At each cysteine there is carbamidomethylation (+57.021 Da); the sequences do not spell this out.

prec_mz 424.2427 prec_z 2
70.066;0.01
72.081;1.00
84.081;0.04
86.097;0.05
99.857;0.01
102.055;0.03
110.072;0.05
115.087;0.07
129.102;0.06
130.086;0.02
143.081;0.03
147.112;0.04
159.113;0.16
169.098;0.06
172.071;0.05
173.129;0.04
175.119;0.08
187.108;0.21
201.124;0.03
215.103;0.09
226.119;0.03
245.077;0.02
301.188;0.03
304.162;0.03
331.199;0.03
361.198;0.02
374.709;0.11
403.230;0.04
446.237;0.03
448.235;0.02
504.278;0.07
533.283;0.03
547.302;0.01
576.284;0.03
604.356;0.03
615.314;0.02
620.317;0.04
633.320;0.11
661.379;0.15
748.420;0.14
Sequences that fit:
  VSGFRPGK, 0.99
Monoisotopic mass: 846.4712 Da
Precursor mass error: -0.4 ppm
Share of listed intensity explained: 68%
Bonds covered: 5 of 7
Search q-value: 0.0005
Source protein: Trigger factor (tig, Q0RPH4)
Taxon: Frankia alni
Neutral mass: 846.471 Da
Stretches of unproven order: F4-R5, P6-G7
Ion assignments:
70.066;0.01 (imm. P)
72.081;1.00 (imm. V)
84.081;0.04 (imm. K-NH3)
86.097;0.05 (none)
99.857;0.01 (none)
102.055;0.03 (none)
110.072;0.05 (none)
115.087;0.07 (none)
129.102;0.06 (y1-H2O)
130.086;0.02 (y1-NH3)
143.081;0.03 (none)
147.112;0.04 (y1)
159.113;0.16 (a2)
169.098;0.06 (b2-H2O)
172.071;0.05 (none)
173.129;0.04 (none)
175.119;0.08 (none)
187.108;0.21 (b2)
201.124;0.03 (none)
215.103;0.09 (none)
226.119;0.03 (b3-H2O)
245.077;0.02 (none)
301.188;0.03 (y3)
304.162;0.03 (none)
331.199;0.03 (none)
361.198;0.02 (internal-GFR)
374.709;0.11 (y7^2)
403.230;0.04 (none)
446.237;0.03 (none)
448.235;0.02 (none)
504.278;0.07 (none)
533.283;0.03 (none)
547.302;0.01 (b5)
576.284;0.03 (none)
604.356;0.03 (y5)
615.314;0.02 (none)
620.317;0.04 (none)
633.320;0.11 (none)
661.379;0.15 (y6)
748.420;0.14 (y7)

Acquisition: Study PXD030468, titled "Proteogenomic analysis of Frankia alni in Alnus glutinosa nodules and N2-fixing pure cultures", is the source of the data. Organism(s): Frankia alni. Sample conditions: strain: ACN14a. Peptides were generated by digestion with trypsin. The measurements were made on Q Exactive HF.